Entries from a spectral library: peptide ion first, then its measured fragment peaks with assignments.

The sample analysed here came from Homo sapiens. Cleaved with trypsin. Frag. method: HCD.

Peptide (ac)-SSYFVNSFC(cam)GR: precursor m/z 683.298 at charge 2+
110.071 4
120.081 26 immonium F
133.043 5 immonium C(cam)
136.076 100 immonium Y
143.118 3
147.113 3
158.093 8 y1-NH3
175.119 17 y1
177.102 4
181.061 4
190.053 4
199.072 7 b2-H2O
217.082 4 b2
219.150 6
223.108 13
227.908 5
230.170 14
249.052 4
283.144 3
329.134 8
334.140 6
352.151 6 a3
362.135 13 b3-H2O
375.145 6 y3-NH3
376.276 8
380.146 4 b3
405.031 7
531.299 5
539.242 6 y4
626.272 6
632.348 4
633.350 5
664.291 5
672.377 6
704.422 3
723.287 5
732.418 4
740.314 22
839.384 18 y7
986.450 15 y8
Reliability: very high